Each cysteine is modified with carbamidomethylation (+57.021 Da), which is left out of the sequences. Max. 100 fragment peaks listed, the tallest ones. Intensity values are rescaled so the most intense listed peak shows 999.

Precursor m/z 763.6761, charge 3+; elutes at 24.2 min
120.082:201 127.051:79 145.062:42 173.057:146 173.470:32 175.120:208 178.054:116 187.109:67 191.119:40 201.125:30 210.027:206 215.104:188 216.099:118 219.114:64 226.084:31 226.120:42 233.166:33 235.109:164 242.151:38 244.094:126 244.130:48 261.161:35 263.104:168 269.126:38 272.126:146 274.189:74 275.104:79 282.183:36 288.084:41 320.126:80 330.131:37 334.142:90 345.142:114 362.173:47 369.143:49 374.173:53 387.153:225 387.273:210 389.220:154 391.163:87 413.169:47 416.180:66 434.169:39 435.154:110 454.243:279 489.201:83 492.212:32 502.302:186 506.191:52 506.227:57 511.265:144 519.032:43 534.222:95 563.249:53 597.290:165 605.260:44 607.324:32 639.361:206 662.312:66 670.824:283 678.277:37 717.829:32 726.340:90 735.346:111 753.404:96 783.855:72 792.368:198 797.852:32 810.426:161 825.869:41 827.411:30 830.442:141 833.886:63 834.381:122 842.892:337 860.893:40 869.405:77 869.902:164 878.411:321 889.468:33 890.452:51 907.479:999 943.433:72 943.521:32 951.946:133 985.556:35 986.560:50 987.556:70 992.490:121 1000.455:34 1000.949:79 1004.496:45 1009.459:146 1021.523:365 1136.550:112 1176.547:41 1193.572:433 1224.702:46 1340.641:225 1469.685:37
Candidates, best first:
  GDVDFATNEFGDNPGNHDLVR: confident
Modified residues: none
Monoisotopic mass: 2288.0094 Da
Cleavages seen: 19 of 20
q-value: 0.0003
Order taken from the database: G1-D2
Fragment annotation:
* 120.08 = imm(F)
* 145.06 = a2
* 173.06 = b2
* 175.12 = y1
* 187.11 = internal DV-CO
* 191.12 = internal FA-CO
* 215.10 = internal DV
* 216.10 = internal TN
* 219.11 = internal FA
* 226.08 = internal NE-H2O
* 235.11 = internal DF-CO
* 244.09 = internal NE
* 244.13 = a3
* 263.10 = internal DF
* 269.13 = internal NPG
* 272.13 = b3
* 274.19 = y2
* 320.13 = internal FGD
* 330.13 = internal DVD
* 334.14 = internal DFA
* 345.14 = internal TNE
* 362.17 = internal VDF
* 369.14 = b4-H2O
* 387.15 = b4
* 387.27 = y3
* 391.16 = internal NEF
* 416.18 = internal ATNE
* 434.17 = internal FGDN
* 454.24 = y8++
* 492.21 = internal TNEF
* 502.30 = y4
* 506.23 = a5
* 511.27 = y9++
* 534.22 = b5
* 597.29 = y11++
* 605.26 = b6
* 639.36 = y5
* 662.31 = y12-NH3++
* 670.82 = y12++
* 726.34 = y13-H2O++
* 735.35 = y13++
* 753.40 = y6
* 783.86 = y14-NH3++
* 792.37 = y14++
* 810.43 = y7
* 833.89 = y15-H2O++
* 834.38 = y15-NH3++
* 842.89 = y15++
* 869.41 = y16-H2O++
* 869.90 = y16-NH3++
* 878.41 = y16++
* 889.47 = y8-H2O
* 890.45 = y8-NH3
* 907.48 = y8
* 943.43 = y17-NH3++
* 951.95 = y17++
* 1000.46 = y18-H2O++
* 1000.95 = y18-NH3++
* 1004.50 = y9-NH3
* 1009.46 = y18++
* 1021.52 = y9
* 1136.55 = y10
* 1176.55 = y11-NH3
* 1193.57 = y11
* 1340.64 = y12
* 1469.69 = y13

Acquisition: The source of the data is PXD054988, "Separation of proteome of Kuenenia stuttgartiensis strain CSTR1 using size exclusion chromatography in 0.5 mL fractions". In terms of species, the sample is from Candidatus Kuenenia stuttgartensis. Sample conditions: run type: fraction series; strain: CSTR1; material: cell extract; extract: size exclusion fraction F3 (0.5 mL); fraction: F3. Proteins were proteolysed with trypsin. For these measurements the instrument was Orbitrap Fusion and fragmentation was done by HCD.